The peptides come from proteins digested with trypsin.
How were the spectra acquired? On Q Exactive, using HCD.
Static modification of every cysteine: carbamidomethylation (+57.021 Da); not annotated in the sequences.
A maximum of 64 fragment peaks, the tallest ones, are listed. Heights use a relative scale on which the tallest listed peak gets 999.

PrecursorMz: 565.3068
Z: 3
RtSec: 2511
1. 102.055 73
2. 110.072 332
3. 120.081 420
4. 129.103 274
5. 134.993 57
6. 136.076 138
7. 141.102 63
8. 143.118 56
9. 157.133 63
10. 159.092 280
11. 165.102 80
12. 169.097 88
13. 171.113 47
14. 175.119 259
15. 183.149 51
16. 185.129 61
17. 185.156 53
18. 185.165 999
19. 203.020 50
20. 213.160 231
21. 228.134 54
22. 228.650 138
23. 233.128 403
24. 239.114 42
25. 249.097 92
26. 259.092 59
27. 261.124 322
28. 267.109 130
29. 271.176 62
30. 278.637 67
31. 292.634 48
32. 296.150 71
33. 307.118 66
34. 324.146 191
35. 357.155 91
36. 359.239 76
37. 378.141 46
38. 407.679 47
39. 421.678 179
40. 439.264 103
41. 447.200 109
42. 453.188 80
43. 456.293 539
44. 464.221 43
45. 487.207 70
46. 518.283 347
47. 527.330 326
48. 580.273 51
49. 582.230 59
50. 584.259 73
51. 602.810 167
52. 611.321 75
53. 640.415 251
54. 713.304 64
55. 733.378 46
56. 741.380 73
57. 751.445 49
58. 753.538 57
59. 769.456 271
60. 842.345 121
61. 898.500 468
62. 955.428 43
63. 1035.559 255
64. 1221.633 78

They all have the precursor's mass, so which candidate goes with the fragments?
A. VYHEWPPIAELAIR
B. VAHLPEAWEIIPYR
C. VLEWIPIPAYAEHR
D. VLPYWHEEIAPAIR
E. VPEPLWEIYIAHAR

Option D, VLPYWHEEIAPAIR. Matched b and y ion counts: 2 for A, 2 for B, 3 for C, 14 for D and 1 for E.

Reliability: 99%
Ions assigned:
185.165  a2
456.293  y4
898.500  y8
233.128  int(PY-CO)
518.283  y9++
110.072  immonium H
527.330  y5
261.124  int(PY)
159.092  immonium W
769.456  y7
175.119  y1
1035.559  y9
640.415  y6
213.160  b2
324.146  int(WH)
602.810  y10-NH3++
136.076  immonium Y
228.650  y4++
267.109  int(HE)
842.345  int(PYWHEE)
447.200  int(PYW)
439.264  y4-NH3
249.097  int(HE-H2O)
169.097  int(AP)
453.188  int(WHE)
1221.633  y10
359.239  y3
611.321  y10++
741.380  y12++
584.259  int(PYWH)
102.055  immonium E
296.150  int(WH-CO)
487.207  int(YWH)
713.304  int(PYWHE)
141.102  int(AP-CO)
157.133  int(IA-CO)
271.176  y2-NH3
185.129  int(IA)
259.092  int(EE)
582.230  int(WHEE)
751.445  y7-H2O
239.114  int(HE-CO)